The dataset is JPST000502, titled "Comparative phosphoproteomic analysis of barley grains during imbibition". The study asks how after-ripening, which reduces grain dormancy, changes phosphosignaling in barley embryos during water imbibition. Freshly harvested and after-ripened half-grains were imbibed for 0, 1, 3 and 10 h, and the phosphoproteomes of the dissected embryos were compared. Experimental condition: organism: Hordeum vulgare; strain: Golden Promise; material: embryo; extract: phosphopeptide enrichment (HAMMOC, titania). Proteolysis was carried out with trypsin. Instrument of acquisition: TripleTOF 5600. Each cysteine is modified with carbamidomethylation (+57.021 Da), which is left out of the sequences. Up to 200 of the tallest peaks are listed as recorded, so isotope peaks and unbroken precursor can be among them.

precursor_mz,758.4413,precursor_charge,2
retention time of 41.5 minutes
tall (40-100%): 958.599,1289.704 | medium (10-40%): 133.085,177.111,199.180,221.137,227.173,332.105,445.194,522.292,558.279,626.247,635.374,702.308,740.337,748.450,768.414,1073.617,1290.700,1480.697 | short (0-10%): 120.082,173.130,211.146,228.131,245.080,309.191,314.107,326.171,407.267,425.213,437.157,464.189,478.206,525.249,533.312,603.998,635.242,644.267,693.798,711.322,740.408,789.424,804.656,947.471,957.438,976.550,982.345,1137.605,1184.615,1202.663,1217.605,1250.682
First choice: LLSEDPLLIDFLK
Confidence: toss-up
Alternatives: ILSEDPLLIDFLK (toss-up)
The sequence fits with Ile and with Leu.
Explained peaks (top candidate): 120.08 (Imm-F) | 199.18 (a(2)+) | 211.15 (int PL) | 227.17 (b(2)+) | 326.17 (int DPL) | 407.27 (y(3)+) | 445.19 (int LSED) | 522.29 (y(4)+) | 558.28 (b(5)+) | 635.37 (y(5)+) | 748.45 (y(6)+) | 768.41 (b(7)+) | 958.60 (y(8)+) | 1073.62 (y(9)+) | 1202.66 (y(10)+) | 1289.70 (y(11)+) | 1290.70 (y(11)+ isotope)